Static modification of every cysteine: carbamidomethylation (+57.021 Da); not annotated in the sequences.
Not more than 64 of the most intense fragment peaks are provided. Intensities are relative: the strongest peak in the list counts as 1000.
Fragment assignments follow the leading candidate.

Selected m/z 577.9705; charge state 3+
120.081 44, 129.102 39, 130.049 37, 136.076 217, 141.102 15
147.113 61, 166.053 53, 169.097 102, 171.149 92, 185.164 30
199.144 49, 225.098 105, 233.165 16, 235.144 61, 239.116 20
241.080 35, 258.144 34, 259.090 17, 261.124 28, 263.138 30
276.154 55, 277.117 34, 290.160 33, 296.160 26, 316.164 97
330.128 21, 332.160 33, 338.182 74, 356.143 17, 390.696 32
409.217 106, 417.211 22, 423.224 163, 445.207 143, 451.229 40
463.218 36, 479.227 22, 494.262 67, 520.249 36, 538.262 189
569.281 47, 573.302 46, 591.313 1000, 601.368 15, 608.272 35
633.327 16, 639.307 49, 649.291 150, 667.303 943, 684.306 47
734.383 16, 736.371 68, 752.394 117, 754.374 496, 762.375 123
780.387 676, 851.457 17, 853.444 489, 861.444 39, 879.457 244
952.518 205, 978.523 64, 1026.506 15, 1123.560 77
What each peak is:
* 147.113 = y1 +K
* 276.154 = y2 +E
* 423.224 = y3 +F
* 494.262 = y4 +A
* 591.313 = y5 +P
* 296.160 = y5++
* 754.374 = y6 +Y
* 853.444 = y7 +V
* 952.518 = y8 +V
* 225.098 = b2 +HS
* 338.182 = b3 +I
* 409.217 = b4 +A
* 538.262 = b5 +E
* 667.303 = b6 +E
* 780.387 = b7 +I
* 390.696 = b7++
* 879.457 = b8 +V
* 978.523 = b9 +V
* 129.102 = y1-H2O
* 258.144 = y2-H2O
* 573.302 = y5-H2O
* 736.371 = y6-H2O
* 520.249 = b5-H2O
* 649.291 = b6-H2O
* 762.375 = b7-H2O
* 861.444 = b8-H2O
* 639.307 = a6
* 752.394 = a7
* 851.457 = a8
* 141.102 = internal PA-CO
* 169.097 = internal PA
* 171.149 = internal VV-CO
* 199.144 = internal VV
* 235.144 = internal VY-CO
* 241.080 = internal EE-H2O
* 259.090 = internal EE
* 261.124 = internal YP
* 263.138 = internal VY
* 277.117 = internal FE
* 316.164 = internal PAF
* 330.128 = internal AEE
* 332.160 = internal YPA
* 445.207 = internal PAFE
* 479.227 = internal YPAF
* 120.081 = imm(F)
* 136.076 = imm(Y)
Possible sequences:
1. HSIAEEIVVYPAFEK (confidence 99%)
Mods: none
Formula: C81H122N18O24
Calculated monoisotopic mass: 1730.8879 Da
Mass error: +1.0 ppm
Bonds covered: 13 of 14
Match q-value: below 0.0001
Organism: Sordaria macrospora

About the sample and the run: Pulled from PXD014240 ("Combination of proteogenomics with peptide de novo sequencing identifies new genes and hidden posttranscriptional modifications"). Sample: Sordaria macrospora. Conditions of this sample: strain: R19027 (wild type); genotype: wild type; genome: PRJNA391581; material: mycelium; time: 7 days; medium: BMM liquid medium; method: trypsin digestion, pH 8. The protease used was trypsin.